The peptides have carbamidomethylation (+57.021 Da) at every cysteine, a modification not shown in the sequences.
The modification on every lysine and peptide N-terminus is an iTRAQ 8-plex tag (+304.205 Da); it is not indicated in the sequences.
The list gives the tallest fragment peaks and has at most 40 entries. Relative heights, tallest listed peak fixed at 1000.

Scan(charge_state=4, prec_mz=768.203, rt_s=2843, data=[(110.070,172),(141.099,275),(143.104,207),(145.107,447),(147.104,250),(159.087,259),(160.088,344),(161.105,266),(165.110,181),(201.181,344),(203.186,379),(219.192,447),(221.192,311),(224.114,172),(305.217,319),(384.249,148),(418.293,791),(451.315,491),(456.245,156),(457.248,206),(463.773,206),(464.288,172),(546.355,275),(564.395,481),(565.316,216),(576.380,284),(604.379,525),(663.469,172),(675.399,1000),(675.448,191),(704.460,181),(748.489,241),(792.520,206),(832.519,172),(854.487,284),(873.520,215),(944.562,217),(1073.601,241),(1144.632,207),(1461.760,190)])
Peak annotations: [(418.29, "b1"), (451.32, "y1"), (564.40, "y2"), (576.38, "a2"), (604.38, "b2"), (663.47, "y3"), (704.46, "int(TGLK)"), (748.49, "y8++"), (792.52, "y4"), (873.52, "b5"), (944.56, "b6"), (1073.60, "b7"), (1144.63, "b8"), (1461.76, "b11")]
Putative peptide: IWAPTAEASTELTGLKEVIK
Reliability: near certain
Also possible: none
Mods: only the fixed ones | Formula: C119[13C]21H233N32[15N]3O40 | Calculated mass: 3068.7890 Da | Share of listed intensity explained: 38% | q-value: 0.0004 | Source protein: DDB1- and CUL4-associated factor 8 (Dcaf8, Q8N7N5) | Residues: 498-517 | Residues whose order the peaks leave open: A3-T5, S9-E11, T13-K16

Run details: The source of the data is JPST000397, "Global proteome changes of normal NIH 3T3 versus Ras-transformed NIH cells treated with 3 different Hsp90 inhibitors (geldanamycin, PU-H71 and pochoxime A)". The sample was prepared from Mus musculus. Recorded for this sample: material: cultured fibroblast cells; time: 24 h treatment; medium: DMEM with 10% fetal bovine serum; mixed in run: normal NIH-3T3 and Ras-transformed NIH-3T3 cells treated with vehicle (DMSO), geldanamycin, PU-H71 or pochoxime A. The protease used was trypsin. Instrument | TripleTOF 5600.